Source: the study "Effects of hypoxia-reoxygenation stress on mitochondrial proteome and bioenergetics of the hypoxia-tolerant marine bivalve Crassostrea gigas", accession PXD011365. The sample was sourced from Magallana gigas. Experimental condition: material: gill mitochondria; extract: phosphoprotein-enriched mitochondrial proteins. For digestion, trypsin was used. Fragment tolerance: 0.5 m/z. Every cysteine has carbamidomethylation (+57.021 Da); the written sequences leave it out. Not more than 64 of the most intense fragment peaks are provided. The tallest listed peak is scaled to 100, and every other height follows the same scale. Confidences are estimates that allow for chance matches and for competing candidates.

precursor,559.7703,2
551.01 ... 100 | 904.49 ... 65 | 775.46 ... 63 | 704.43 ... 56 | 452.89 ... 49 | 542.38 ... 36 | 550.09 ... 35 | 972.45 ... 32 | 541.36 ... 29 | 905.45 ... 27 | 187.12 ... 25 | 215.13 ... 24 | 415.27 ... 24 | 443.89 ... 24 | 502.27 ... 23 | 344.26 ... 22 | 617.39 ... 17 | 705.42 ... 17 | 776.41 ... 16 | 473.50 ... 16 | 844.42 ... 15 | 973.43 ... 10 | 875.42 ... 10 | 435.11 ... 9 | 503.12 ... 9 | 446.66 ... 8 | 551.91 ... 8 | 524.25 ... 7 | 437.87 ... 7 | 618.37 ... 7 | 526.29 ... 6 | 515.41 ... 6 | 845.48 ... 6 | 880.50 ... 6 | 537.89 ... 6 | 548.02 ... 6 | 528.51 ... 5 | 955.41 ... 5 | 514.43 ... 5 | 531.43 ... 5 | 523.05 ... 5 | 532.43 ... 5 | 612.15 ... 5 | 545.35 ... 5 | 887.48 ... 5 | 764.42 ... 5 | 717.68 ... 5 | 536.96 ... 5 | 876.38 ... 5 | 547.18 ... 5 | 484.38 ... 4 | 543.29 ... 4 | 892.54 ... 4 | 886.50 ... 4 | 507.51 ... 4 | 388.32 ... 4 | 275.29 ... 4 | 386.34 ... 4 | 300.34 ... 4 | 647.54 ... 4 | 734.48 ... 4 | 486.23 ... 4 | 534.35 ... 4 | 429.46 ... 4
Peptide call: DVEASDNIQK
How sure: almost certain, 99%
Alternative assignments: nothing close
Molecular formula: C45H75N13O20 | Precursor mass error: +0.8 ppm | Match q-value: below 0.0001 | Order not shown by the fragments: D1-V2, D6-N7
Fragment matches:
187.12  a2+
215.13  b2+
275.29  y2+
344.26  b3+
388.32  y3+
415.27  b4+
443.89  y8-H2O++
452.89  y8++
502.27  b5+ or y4+
551.01  precursor-H2O++
617.39  y5+
618.37  y5+ 13C
704.43  y6+
705.42  y6+ 13C
775.46  y7+
776.41  y7+ 13C
844.42  b8+
845.48  b8+ 13C
886.50  y8-H2O+
887.48  y8-NH3+
904.49  y8+
905.45  y8+ 13C
955.41  b9-NH3+
972.45  b9+
973.43  b9+ 13C